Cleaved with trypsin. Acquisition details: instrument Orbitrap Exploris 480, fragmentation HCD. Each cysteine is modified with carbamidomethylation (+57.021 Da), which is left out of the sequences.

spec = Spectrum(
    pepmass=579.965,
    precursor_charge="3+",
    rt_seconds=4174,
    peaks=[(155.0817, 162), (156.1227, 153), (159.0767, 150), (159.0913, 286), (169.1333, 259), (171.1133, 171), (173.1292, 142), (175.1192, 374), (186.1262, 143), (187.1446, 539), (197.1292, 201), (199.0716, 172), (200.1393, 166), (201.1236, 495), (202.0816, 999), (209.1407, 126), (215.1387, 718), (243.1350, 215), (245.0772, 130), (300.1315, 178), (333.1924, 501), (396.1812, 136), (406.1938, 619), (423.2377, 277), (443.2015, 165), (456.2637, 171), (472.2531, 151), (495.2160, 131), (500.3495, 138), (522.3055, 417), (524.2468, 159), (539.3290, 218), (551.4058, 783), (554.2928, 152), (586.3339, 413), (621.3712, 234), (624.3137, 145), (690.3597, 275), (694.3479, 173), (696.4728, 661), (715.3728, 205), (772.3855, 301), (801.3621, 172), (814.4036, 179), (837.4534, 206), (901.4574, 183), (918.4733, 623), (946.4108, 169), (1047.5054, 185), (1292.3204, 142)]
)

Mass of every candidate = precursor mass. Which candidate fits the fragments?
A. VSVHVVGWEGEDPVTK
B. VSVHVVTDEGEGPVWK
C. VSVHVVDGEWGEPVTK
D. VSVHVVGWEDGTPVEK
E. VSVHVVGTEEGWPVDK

(B)
Looking at matched b and y ions, we get 3 for A, 9 for B, 3 for C, 3 for D and 3 for E.

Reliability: almost certain
Ions assigned: y(2) = 333.1924, y(5) = 586.3339, y(6) = 715.3728, y(7) = 772.3855, y(8) = 901.4574, b(4) = 423.2377, b(5) = 522.3055, b(6) = 621.3712, b(8) = 837.4534, b(14)-H2O 2+ = 694.3479, W immonium = 159.0913